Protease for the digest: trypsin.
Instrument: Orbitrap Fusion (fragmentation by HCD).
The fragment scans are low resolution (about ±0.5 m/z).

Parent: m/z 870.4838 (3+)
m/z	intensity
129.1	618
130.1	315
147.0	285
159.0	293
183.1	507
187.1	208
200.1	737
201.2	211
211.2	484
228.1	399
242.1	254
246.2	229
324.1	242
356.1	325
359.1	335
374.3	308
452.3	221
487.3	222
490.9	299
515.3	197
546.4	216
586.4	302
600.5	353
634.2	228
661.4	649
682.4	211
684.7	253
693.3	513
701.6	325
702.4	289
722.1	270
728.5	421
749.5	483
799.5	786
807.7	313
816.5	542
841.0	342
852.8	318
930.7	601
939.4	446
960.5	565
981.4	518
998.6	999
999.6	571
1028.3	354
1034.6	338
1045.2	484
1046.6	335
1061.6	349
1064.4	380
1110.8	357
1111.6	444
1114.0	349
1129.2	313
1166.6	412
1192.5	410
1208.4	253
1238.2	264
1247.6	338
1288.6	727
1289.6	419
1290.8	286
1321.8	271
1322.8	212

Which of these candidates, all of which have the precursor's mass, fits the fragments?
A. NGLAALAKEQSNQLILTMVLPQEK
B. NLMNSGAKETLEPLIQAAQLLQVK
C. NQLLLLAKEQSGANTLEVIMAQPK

The answer is B. Counting the matched b and y ions gives 6 for A, 19 for B and 6 for C.

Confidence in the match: confident
Fragment assignments: 147.0 -> y1; 246.2 -> y2; 374.3 -> y3; 487.3 -> y4; 600.5 -> y5; 728.5 -> y6; 799.5 -> y7; 998.6 -> y9; 1111.6 -> y10; 1321.8 -> y12; 661.4 -> y12^2; 359.1 -> b3; 816.5 -> b8; 1046.6 -> b10; 1288.6 -> b12; 693.3 -> b13^2; 129.1 -> y1-H2O; 211.2 -> b2-NH3; 200.1 -> a2; 228.1 -> b2 or y2-H2O; 999.6 -> y9 isotope; 1289.6 -> b12 isotope; 1322.8 -> y12 isotope